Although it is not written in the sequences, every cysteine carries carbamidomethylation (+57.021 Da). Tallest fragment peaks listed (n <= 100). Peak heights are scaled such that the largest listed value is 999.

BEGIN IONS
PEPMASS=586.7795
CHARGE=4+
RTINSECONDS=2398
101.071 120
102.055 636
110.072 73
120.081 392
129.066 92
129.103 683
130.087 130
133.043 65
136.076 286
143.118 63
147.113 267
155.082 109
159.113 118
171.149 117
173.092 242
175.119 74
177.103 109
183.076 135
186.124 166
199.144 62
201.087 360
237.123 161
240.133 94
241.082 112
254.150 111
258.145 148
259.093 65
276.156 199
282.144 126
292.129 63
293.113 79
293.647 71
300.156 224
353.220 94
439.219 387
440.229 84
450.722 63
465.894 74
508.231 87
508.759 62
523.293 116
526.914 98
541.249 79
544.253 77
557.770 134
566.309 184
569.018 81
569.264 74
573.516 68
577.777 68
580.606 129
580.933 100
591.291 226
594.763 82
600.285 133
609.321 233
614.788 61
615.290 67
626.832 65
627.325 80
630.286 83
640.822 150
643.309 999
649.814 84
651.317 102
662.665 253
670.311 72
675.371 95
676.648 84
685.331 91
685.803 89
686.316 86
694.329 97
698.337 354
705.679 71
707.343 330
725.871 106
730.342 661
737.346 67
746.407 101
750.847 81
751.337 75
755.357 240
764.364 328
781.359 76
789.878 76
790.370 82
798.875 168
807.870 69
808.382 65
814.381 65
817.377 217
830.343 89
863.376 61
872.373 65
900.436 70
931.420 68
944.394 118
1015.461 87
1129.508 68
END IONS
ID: EAVVGKPHHDEVDNSSGFYEK
Assignment confidence: almost certain
Alternatives: none close
Modifications: none
Share of listed intensity explained: 59%
Backbone bonds with an ion: 11 of 20
Measured neutral mass: 2343.089 Da
Residues whose order the peaks leave open: E1-A2, V4-G5, K6-D13
Ions assigned: 102.055 = a1, 110.072 = immonium H, 120.081 = immonium F, 129.103 = y1-18, 130.087 = y1-17, 136.076 = immonium Y, 147.113 = y1, 171.149 = int(VV-28), 173.092 = a2, 183.076 = b2-18, 186.124 = int(GK), 199.144 = int(VV), 201.087 = b2, 258.145 = y2-18, 276.156 = y2, 282.144 = b3-18, 292.129 = int(SGF), 293.113 = int(YE), 293.647 = y4^2+, 300.156 = b3, 439.219 = y3, 569.264 = y4-17, 591.291 = b11-18^2+, 630.286 = y16^3+, 640.822 = b12-18^2+, 643.309 = y5, 698.337 = b13-18^2+, 707.343 = b13^2+, 730.342 = y6, 755.357 = b14-18^2+, 764.364 = b14^2+, 798.875 = b15-18^2+, 817.377 = y7, 872.373 = y15-17^2+, 931.420 = y8

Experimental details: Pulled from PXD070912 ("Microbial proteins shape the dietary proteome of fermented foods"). Conditions of this sample: material: tempeh; extract: SDS lysate, S-Trap tryptic peptides. Proteolysis was carried out with trypsin. MS/MS on Orbitrap Exploris 480, fragmentation by HCD.